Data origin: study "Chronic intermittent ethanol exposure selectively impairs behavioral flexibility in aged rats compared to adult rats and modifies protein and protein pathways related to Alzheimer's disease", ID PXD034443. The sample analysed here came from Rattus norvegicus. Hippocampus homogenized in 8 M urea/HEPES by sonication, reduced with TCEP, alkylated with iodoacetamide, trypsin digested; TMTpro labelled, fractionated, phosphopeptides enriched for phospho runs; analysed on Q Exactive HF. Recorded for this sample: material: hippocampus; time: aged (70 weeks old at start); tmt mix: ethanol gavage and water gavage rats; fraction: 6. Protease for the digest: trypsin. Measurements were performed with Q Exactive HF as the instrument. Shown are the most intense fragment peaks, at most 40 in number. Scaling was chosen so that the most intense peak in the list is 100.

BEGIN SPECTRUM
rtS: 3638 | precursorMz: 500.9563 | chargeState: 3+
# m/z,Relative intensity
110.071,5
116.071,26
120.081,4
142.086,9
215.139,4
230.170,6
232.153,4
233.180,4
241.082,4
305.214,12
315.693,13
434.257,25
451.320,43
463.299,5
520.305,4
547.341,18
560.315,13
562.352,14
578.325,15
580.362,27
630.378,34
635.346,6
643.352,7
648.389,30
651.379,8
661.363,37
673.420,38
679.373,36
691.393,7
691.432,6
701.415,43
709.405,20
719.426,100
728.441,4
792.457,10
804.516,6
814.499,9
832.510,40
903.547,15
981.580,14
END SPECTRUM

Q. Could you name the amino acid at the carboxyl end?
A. Lysine, symbol K.

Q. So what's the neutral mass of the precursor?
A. (m/z − 1.00728) × 3 = 1499.847 Da.

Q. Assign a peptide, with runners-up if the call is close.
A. (tmtpro)-WSTLEEK(tmtpro)
Match confidence: almost certain

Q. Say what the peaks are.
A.
305.214 tag ion
451.320 y1
463.299 a1
560.315 b2-H2O
562.352 y2-H2O
578.325 b2
580.362 y2
651.379 a3
661.363 b3-H2O
679.373 b3
691.393 y3-H2O
709.405 y3
792.457 b4

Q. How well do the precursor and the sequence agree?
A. By calculation the m/z is 500.9566, which means an error of -0.7 ppm.